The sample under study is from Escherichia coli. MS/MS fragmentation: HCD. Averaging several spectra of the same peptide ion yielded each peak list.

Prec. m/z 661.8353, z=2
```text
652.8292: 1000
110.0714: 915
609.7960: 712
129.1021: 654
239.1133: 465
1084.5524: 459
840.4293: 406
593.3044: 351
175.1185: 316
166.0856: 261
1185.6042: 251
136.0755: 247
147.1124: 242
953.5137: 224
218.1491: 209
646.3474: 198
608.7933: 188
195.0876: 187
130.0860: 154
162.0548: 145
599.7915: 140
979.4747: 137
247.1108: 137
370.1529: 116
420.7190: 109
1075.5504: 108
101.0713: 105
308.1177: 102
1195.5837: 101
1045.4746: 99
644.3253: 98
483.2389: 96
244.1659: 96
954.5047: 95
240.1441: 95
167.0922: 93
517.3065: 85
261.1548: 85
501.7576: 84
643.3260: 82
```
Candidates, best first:
* HTMIH(cam)EQITR, probability 98%
Mods: carbamidomethylation on H5 | Cleavages seen: 7 of 9 | Protein: Citrate synthase (gltA, P0ABH7) | Organism: Escherichia coli
Explained peaks:
y1 175.12
y4 517.31
y5 646.35
y6 840.43
y6^2 420.72
y7 953.51
y8 1084.55
y9 1185.60
y9^2 593.30
b2 239.11
b3 370.15
b4 483.24
parent-18^2 652.83
Imm-Q 101.07
Imm-H 110.07
y7 isotope 954.50